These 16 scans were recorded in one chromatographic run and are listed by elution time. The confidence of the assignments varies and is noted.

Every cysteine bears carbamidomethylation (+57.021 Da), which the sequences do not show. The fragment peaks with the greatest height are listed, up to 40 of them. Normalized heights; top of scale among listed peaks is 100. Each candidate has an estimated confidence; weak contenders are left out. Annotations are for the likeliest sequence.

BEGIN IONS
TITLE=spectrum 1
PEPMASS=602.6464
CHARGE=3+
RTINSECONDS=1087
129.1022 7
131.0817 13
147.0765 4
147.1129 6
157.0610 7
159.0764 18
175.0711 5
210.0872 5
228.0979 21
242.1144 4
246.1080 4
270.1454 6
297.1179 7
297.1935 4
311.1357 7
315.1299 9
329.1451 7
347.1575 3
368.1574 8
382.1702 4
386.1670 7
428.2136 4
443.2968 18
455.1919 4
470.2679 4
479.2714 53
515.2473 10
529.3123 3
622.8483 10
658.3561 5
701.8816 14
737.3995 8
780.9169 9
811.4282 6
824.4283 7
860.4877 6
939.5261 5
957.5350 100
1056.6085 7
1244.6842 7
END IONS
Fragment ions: y1-H2O = 129.1022 | a2 = 131.0817 | internal-SS-CO = 147.0765 | y1 = 147.1129 | internal-SS-H2O = 157.0610 | b2 = 159.0764 | internal-SS = 175.0711 | b3-H2O = 228.0979 | b3 = 246.1080 | internal-KPA = 297.1935 | b4-H2O = 315.1299 | internal-SAST = 347.1575 | b5-H2O = 386.1670 | internal-DSKP = 428.2136 | y4 = 443.2968 | y9-H2O++ = 470.2679 | y9++ = 479.2714 | internal-PSDSK = 515.2473 | y12++ = 622.8483 | y14++ = 701.8816 | y15++ = 737.3995 | y16++ = 780.9169 | y17++ = 824.4283 | y8 = 860.4877 | y9-H2O = 939.5261 | y9 = 957.5350 | y10 = 1056.6085 | y12 = 1244.6842
Call: ASSSASASTVPSDSKPAKK (0.99)
Chemical formula: C74H128N22O30; Precursor mass error: +0.4 ppm; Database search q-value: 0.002; Stretches of unproven order: A1-S2, S6-A7, S8-T9, S12-K15, P16-K18

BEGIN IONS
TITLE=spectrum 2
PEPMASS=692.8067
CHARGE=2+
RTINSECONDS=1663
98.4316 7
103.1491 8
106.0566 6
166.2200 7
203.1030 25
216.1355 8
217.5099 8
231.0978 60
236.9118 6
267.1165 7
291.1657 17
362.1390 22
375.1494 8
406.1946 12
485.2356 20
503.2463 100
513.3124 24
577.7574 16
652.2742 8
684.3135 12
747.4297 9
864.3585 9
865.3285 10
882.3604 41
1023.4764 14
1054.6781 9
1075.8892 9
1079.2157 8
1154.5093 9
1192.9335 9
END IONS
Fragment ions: a2 = 203.1030 | y2-H2O = 216.1355 | b2 = 231.0978 | y3 = 291.1657 | b3 = 362.1390 | y4 = 406.1946 | y5-H2O = 485.2356 | y5 = 503.2463 | y10++ = 577.7574 | b7-H2O = 864.3585 | b7-NH3 = 865.3285 | b7 = 882.3604 | y9 = 1023.4764 | y10 = 1154.5093
Call: TEMYNKDPN[Deamidated]GSK (0.90)
Chemical formula: C57H89N15O23S; Precursor mass error: +0.9 ppm; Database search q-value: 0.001; Stretches of unproven order: T1-E2, Y4-D7, G10-K12

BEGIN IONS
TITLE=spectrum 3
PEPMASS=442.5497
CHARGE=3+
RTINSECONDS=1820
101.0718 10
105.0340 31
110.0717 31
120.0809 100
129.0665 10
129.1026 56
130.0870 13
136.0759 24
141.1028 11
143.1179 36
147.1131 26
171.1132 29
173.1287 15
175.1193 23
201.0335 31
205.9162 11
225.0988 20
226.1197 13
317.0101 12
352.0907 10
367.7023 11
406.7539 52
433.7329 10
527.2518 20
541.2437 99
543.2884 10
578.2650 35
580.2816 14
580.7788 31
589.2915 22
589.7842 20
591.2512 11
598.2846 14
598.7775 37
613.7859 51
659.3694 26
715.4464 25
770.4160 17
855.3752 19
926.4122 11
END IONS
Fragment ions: y1-H2O = 129.1026 | y1-NH3 = 130.0870 | a2 = 143.1179 | y1 = 147.1131 | b2 = 171.1132 | y12-NH3++ = 541.2437 | y13++ = 578.2650 | y14++ = 613.7859 | y9 = 855.3752 | y10 = 926.4122
Call: VAGATASASAESGPK and a sodium ion in place of a proton (+21.982 Da), position not fixed by the fragments (0.40); or FGDRDGYRGGPK via the M+1 peak (0.20)

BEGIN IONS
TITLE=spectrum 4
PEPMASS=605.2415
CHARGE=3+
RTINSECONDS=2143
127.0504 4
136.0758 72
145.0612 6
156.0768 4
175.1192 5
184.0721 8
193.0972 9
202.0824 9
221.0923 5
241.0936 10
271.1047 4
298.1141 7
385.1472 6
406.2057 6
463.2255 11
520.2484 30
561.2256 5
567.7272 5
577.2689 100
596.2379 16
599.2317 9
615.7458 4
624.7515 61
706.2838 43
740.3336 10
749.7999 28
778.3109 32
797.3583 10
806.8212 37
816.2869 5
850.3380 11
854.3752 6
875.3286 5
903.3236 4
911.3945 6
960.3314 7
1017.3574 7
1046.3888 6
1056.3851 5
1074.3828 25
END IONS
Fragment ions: b2-H2O = 127.0504 | b2 = 145.0612 | b3-H2O = 184.0721 | b3 = 202.0824 | b4-H2O = 241.0936 | parent-H2O+++ = 599.2317 | y13++ = 778.3109 | y14++ = 806.8212
Call: GSGGNCFNCGEVGH[Oxidation]M[Oxidation]AK (0.35)

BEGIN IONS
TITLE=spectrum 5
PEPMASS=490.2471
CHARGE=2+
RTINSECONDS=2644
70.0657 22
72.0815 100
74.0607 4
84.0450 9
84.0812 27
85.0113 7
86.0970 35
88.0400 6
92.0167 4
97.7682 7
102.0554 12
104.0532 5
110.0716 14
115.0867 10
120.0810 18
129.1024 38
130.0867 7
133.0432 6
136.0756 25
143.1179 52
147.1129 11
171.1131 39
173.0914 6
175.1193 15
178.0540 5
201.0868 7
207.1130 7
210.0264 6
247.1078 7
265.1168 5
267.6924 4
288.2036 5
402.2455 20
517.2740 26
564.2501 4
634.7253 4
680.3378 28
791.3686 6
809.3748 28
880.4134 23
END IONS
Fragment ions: Imm-V = 72.0815 | Imm-E-H2O = 84.0450 | Imm-L/I = 86.0970 | Imm-E = 102.0554 | Imm-Y = 136.0756 | a2 = 143.1179 | b2 = 171.1131 | internal-AE-CO = 173.0914 | y1 = 175.1193 | internal-AE = 201.0868 | y2 = 288.2036 | y3 = 402.2455 | y4 = 517.2740 | y5 = 680.3378 | y6-H2O = 791.3686 | y6 = 809.3748 | y7 = 880.4134
Call: VAEYN[Deamidated]NIR (0.95)
Chemical formula: C42H66N12O15; Precursor mass error: +2.6 ppm; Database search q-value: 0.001; Stretches of unproven order: none

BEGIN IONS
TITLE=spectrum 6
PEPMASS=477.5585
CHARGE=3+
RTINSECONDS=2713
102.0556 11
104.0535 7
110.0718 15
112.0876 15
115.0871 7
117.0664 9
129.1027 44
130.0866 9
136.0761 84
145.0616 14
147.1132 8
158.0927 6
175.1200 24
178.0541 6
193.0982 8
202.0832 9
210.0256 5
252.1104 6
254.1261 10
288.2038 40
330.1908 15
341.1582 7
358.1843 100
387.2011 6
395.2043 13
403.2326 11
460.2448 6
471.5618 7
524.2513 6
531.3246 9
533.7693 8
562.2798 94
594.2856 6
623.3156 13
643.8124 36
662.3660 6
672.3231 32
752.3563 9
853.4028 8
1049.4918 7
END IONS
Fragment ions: Imm-E = 102.0556 | Imm-R-NH3 = 112.0876 | a2 = 117.0664 | Imm-Y = 136.0761 | b2 = 145.0616 | y1-NH3 = 158.0927 | y1 = 175.1200 | internal-RTE = 387.2011 | y3 = 395.2043 | parent-H2O+++ = 471.5618 | y4 = 524.2513 | y9++ = 533.7693 | y10++ = 562.2798 | y5 = 623.3156 | y11++ = 643.8124 | y12++ = 672.3231 | y6 = 752.3563 | y7 = 853.4028 | y9-NH3 = 1049.4918
Call: SGYGGRTEVEYGR (0.99)
Chemical formula: C60H91N19O22; Precursor mass error: -3.4 ppm; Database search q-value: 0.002; Stretches of unproven order: G5-R6, Y11-G12

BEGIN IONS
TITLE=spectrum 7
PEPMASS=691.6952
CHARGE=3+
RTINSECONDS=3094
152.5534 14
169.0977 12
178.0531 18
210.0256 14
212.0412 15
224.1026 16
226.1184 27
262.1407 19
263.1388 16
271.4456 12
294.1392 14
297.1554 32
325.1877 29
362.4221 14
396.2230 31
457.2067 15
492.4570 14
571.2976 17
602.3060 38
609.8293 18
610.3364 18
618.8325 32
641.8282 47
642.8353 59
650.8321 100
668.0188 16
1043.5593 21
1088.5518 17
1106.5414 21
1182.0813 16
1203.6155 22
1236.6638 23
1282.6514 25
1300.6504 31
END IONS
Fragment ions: b2 = 169.0977 | internal-PQ = 226.1184 | y2 = 262.1407 | internal-VY = 263.1388 | b3 = 297.1554 | internal-PQV = 325.1877 | b4 = 396.2230 | y10++ = 602.3060 | y11-CH4SO++ = 618.8325 | y11-H2O++ = 641.8282 | y11++ = 650.8321 | y17+++ = 668.0188 | y9-H2O = 1088.5518 | y9 = 1106.5414 | y10 = 1203.6155 | y11-CH4SO = 1236.6638 | y11-H2O = 1282.6514 | y11 = 1300.6504
Call: APQVYTIPPP[Oxidation]KEQM[Oxidation]AKDK (0.30); or APQVYTIPP[Oxidation]PKEQM[Oxidation]AKDK (0.05)

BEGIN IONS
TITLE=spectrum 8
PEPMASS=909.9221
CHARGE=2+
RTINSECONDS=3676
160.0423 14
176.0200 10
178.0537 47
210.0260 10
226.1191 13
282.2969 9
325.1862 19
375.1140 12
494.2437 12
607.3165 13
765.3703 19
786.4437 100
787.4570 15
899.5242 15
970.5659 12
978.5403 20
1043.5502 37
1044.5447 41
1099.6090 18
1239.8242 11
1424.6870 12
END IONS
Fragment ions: internal-SDGD = 375.1140 | y14++ = 765.3703 | y7 = 786.4437 | y8 = 899.5242 | y9 = 970.5659 | y10 = 1099.6090
Call: SSDGDEEEAIPLRSEGK (0.90)
Chemical formula: C73H119N21O33; Precursor mass error: +1.0 ppm; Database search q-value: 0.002; Stretches of unproven order: S1-D3, G4-E7, P11-K17

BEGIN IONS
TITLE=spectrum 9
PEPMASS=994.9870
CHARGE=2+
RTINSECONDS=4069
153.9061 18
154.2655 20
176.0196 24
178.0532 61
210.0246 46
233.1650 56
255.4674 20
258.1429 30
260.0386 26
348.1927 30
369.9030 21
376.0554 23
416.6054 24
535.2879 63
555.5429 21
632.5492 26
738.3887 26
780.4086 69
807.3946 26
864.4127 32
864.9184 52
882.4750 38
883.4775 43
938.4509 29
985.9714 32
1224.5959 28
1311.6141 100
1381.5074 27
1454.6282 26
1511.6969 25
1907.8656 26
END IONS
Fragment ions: a2 = 233.1650 | y2-NH3 = 258.1429 | b3 = 348.1927 | y4 = 535.2879 | y7 = 807.3946 | y16++ = 864.4127 | y16++ isotope = 864.9184 | b9 = 938.4509 | parent-NH3++ = 985.9714 | y11 = 1224.5959 | y12 = 1311.6141
Call: LFSETVSSSKDSANPYQK via the M+1 peak (0.90)
Chemical formula: C86H134N22O32; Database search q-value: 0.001; Stretches of unproven order: L1-F2, E4-V6, K10-D11, S12-N14, P15-K18

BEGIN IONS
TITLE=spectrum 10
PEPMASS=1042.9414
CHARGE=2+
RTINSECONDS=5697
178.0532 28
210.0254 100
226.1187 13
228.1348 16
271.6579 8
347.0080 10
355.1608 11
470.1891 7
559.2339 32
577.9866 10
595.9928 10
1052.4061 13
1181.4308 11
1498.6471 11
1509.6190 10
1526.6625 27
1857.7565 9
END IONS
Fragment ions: b2 = 228.1348 | internal-PQE = 355.1608 | internal-PQED = 470.1891 | y5 = 559.2339 | y11 = 1052.4061 | y12 = 1181.4308 | b15-NH3 = 1509.6190 | b15 = 1526.6625 | y18 = 1857.7565
Call: VQFNTSNIEGGGDGQPQEDA and a sodium ion in place of a proton (+21.982 Da), position not fixed by the fragments (0.40)

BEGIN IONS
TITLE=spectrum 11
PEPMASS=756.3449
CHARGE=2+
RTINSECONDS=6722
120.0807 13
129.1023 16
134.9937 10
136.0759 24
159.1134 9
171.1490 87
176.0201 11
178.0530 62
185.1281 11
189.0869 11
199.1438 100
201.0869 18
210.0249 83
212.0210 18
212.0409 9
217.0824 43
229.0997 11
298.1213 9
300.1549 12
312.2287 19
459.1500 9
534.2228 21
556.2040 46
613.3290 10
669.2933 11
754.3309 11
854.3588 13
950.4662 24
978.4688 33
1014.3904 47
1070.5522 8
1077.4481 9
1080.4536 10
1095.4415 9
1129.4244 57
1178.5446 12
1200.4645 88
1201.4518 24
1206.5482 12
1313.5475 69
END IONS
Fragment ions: a2 = 171.1490 | internal-IA = 185.1281 | b2 = 199.1438 | internal-PM = 229.0997 | internal-IAD = 300.1549 | b3 = 312.2287 | y4 = 459.1500 | y5 = 556.2040 | y6 = 669.2933 | y8 = 854.3588 | y9 = 1014.3904 | y10 = 1129.4244 | y11 = 1200.4645 | y12 = 1313.5475
Call: VVIADCGQLPMSEA, carrying a sodium ion in place of a proton (+21.982 Da) at an undetermined site (0.90)
Protein's organism: Arabidopsis thaliana

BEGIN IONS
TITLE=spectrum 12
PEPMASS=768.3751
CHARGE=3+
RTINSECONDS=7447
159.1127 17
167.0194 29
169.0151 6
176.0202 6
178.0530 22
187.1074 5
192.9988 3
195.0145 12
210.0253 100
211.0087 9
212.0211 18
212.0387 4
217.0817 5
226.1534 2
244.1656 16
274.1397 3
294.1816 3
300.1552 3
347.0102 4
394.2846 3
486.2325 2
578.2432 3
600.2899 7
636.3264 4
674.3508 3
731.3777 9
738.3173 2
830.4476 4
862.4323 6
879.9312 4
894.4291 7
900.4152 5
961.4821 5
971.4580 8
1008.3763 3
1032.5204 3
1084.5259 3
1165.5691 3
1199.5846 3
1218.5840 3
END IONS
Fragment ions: y2-H2O = 226.1534 | y2 = 244.1656 | internal-DAI = 300.1552 | b9++ = 486.2325 | b11++ = 600.2899 | y6 = 674.3508 | y7 = 731.3777 | y8 = 830.4476 | b8 = 900.4152 | y9 = 961.4821 | b9 = 971.4580 | y10 = 1032.5204 | b10 = 1084.5259 | b11 = 1199.5846 | y12 = 1218.5840
Call: ASRVENQDAIDAAMVGMLADPK via the M+1 peak (0.90)
Chemical formula: C95H160N28O34S2; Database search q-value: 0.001; Stretches of unproven order: A1-D8, M17-D20, P21-K22

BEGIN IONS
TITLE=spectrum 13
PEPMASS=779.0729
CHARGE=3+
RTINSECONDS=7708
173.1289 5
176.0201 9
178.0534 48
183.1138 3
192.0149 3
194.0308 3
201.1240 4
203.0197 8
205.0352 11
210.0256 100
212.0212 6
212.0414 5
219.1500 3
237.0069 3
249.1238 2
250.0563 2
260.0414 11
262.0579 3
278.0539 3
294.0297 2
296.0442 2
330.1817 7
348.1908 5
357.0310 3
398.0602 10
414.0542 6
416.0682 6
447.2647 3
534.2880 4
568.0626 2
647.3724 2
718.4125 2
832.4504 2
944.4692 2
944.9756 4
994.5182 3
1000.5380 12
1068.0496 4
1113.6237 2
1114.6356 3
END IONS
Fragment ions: a2 = 173.1289 | b2-H2O = 183.1138 | b2 = 201.1240 | b3-H2O = 330.1817 | b3 = 348.1908 | b4 = 447.2647 | y5 = 534.2880 | y6 = 647.3724 | y7 = 718.4125 | y8 = 832.4504 | b17++ = 944.4692 | b17++ isotope = 944.9756 | y10 = 1000.5380 | y11 = 1113.6237 | y11 isotope = 1114.6356
Call: VTFVEEDWSKLPANALSVNSK via the M+1 peak (0.98)
Chemical formula: C105H164N26O34; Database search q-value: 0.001; Stretches of unproven order: V1-T2, E5-K10, P12-A13, V18-K21

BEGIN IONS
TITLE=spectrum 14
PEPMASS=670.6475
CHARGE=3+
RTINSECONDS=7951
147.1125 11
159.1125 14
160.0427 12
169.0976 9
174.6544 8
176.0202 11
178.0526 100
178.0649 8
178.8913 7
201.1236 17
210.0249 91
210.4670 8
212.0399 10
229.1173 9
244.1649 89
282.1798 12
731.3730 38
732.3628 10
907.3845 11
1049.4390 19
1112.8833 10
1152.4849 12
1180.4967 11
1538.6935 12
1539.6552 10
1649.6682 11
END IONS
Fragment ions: y1 = 147.1125 | a2 = 201.1236 | b2 = 229.1173 | y2 = 244.1649 | y7 = 731.3730 | b10 = 1049.4390 | b11 = 1180.4967
Call: VENQDAIDAAMVGMLADPK and a sodium ion in place of a proton (+21.982 Da), position not fixed by the fragments (0.40)

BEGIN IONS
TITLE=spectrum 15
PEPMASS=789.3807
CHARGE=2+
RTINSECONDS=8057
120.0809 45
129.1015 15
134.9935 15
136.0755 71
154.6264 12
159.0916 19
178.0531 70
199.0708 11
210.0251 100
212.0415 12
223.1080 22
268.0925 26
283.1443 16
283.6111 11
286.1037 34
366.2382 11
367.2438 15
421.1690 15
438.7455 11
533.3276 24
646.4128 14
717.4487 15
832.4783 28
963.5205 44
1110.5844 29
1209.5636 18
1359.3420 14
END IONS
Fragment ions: Imm-F = 120.0809 | y1-H2O = 129.1015 | Imm-Y = 136.0755 | b2-H2O = 199.0708 | b3-H2O = 286.1037 | y5 = 533.3276 | y6 = 646.4128 | y7 = 717.4487 | y8 = 832.4783 | y9 = 963.5205 | y10 = 1110.5844
Call: ESSYFMDAITTLAK via the M+1 peak (0.90)
Chemical formula: C70H109N15O24S; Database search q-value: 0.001; Stretches of unproven order: E1-Y4, T10-K14

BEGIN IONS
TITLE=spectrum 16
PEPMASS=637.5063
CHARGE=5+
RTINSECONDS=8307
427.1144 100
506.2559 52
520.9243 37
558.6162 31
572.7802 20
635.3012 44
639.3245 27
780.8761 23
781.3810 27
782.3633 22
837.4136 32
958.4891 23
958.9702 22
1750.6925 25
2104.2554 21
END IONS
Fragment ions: y6 = 506.2559 | b12+++ = 520.9243 | b13+++ = 558.6162 | y7 = 635.3012 | b15+++ = 639.3245 | b12++ = 780.8761 | b12++ isotope = 781.3810 | y8 = 782.3633 | b13++ = 837.4136 | b15++ = 958.4891
Call: M[Oxidation]RLEKEIETYHNLLEGGQEDFESSGAGK (0.30); or MRLEKEIETYH[Oxidation]NLLEGGQEDFESSGAGK (0.05)

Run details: The analysed material came from Arabidopsis thaliana. Immunoprecipitation and mass spectrometry of Pol IV complexes from Arabidopsis flowers. NRPD1-3xFLAG variants (wild type, CYC to AAA, YPMF to AAAA) were expressed in nrpd1-3 mutants to test association with CLSY proteins. Non-transgenic wild type controls were used for CLSY IPs. Conditions of this sample: material: flowers, immunoprecipitated. Protease: trypsin. Recorded on Q Exactive.